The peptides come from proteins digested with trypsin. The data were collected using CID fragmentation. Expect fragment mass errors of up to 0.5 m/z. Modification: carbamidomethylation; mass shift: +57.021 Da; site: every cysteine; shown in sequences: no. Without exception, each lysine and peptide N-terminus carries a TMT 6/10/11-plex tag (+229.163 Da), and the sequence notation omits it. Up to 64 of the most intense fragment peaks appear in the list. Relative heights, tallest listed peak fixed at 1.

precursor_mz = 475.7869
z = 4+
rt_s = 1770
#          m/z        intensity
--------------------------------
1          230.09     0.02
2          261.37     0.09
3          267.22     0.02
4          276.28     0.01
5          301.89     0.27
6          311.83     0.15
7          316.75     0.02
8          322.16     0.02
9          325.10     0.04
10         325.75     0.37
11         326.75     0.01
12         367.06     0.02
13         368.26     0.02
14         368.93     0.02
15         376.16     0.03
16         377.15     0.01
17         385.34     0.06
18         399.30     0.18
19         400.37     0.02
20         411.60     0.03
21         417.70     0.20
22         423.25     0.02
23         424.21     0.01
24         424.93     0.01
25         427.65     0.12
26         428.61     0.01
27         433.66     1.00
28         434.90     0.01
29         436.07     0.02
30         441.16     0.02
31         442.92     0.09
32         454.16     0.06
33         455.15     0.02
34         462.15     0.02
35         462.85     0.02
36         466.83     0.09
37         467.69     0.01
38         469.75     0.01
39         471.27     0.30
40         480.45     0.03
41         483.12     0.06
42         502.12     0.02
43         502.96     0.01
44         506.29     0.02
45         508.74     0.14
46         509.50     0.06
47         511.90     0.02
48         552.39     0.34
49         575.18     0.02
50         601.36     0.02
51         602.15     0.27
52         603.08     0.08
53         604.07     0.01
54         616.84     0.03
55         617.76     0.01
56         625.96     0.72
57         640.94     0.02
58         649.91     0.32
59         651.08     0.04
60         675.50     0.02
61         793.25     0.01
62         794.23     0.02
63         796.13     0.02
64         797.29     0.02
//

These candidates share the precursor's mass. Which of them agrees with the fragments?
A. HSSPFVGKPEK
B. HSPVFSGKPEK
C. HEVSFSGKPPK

B, namely HSPVFSGKPEK.

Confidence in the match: 0.99
Ions assigned:
| m/z | ion |
|---|---|
| 433.66 | b8+++ or b6-H2O++ |
| 625.96 | y7++ |
| 325.75 | b4++ |
| 552.39 | y6++ |
| 649.91 | b8++ |
| 602.15 | y3 |
| 301.89 | y3++ |
| 417.70 | y7+++ |
| 399.30 | b5++ |
| 508.74 | y5++ |
| 442.92 | b6++ |
| 603.08 | y3 13C |
| 454.16 | b2 |
| 376.16 | y1 |
| 436.07 | b2-H2O |
| 797.29 | b5 |
| 675.50 | y8++ |
| 455.15 | b2 13C |